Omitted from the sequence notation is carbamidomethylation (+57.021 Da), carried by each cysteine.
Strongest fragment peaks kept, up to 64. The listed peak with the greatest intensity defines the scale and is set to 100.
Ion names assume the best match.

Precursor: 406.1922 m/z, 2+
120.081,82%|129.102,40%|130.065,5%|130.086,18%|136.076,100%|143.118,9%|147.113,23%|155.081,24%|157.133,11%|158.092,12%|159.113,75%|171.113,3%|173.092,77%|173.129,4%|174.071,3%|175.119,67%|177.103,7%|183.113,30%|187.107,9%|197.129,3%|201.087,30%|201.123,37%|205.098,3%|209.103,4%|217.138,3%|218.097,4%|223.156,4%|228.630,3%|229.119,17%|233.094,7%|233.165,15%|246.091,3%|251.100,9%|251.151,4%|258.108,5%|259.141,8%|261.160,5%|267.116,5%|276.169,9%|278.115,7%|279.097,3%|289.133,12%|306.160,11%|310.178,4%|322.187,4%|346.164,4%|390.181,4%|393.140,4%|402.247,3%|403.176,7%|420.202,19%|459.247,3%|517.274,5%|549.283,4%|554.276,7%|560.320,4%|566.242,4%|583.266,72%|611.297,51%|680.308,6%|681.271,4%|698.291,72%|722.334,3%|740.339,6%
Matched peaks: {"y1 +R": 175.119, "y2 +T": 276.169, "y4 +FM": 554.276, "y5 +G": 611.297, "y6 +E": 740.339, "b2 +AE": 201.087, "b3 +G": 258.108, "y1-NH3": 158.092, "y2-NH3": 259.141, "y3-NH3": 390.181, "y6-H2O": 722.334, "a2": 173.092, "imm. F": 120.081}
Hits:
1. AEGFMTR, 95%
Formula: C34H54N10O11S; Calculated mass: 810.3694 Da; Precursor error: +0.5 ppm; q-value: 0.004

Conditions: The protease used was trypsin. For these measurements the instrument was Q Exactive HF and fragmentation was done by HCD.